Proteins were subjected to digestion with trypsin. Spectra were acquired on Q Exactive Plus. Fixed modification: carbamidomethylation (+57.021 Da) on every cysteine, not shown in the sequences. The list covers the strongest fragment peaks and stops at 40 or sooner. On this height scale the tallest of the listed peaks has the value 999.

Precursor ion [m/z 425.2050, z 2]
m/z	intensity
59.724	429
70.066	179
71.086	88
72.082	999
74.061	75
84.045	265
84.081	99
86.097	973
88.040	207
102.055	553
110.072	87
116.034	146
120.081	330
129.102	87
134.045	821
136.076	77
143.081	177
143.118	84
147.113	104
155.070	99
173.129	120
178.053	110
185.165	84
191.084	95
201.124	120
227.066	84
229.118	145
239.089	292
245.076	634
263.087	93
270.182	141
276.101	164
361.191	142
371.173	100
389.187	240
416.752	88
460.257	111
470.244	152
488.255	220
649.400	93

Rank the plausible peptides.
SMGLVVED
Estimated confidence: almost certain, 99%
Alternatives: none in contention

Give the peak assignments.
imm V at 72.082, imm E-H2O at 84.045, imm L/I at 86.097, imm D at 88.040, imm E at 102.055, y1-H2O at 116.034, y1 at 134.045, a2 at 191.084, VE-CO internal at 201.124, VE internal at 229.118, y2-H2O at 245.076, y2 at 263.087, GLV internal at 270.182, b3 at 276.101, a4 at 361.191, b4-H2O at 371.173, b4 at 389.187, a5 at 460.257, b5-H2O at 470.244, b5 at 488.255